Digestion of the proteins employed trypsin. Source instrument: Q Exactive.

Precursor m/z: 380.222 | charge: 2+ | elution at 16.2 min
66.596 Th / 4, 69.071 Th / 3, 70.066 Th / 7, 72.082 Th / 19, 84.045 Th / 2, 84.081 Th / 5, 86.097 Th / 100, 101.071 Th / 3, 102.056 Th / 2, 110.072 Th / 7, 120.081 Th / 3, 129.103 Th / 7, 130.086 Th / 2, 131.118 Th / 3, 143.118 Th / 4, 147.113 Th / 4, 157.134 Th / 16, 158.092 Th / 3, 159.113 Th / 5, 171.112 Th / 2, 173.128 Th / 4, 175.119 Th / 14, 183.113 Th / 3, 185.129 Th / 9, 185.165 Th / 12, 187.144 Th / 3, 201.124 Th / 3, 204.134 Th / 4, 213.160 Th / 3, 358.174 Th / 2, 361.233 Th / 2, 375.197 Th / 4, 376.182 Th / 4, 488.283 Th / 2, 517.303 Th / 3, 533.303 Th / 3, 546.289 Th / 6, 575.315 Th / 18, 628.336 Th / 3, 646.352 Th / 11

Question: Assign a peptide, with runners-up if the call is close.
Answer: IASIAER (confident)

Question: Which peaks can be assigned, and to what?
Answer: 84.045 is Imm-E-H2O; 86.097 is Imm-L/I; 102.056 is Imm-E; 157.134 is a2; 158.092 is y1-NH3; 173.128 is int SI-CO; 175.119 is y1; 183.113 is int SI-H2O; 185.129 is b2; 201.124 is int SI; 358.174 is y3-NH3; 375.197 is y3; 488.283 is y4; 575.315 is y5; 628.336 is y6-H2O; 646.352 is y6

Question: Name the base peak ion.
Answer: m/z 86.097 = Imm-L/I; the immonium ion of leucine or isoleucine.

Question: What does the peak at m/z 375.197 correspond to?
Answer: The peak at m/z 375.197 is the ion y3, which here means the last 3 residues (AER), charge 1+.

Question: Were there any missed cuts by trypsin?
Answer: Zero missed sites.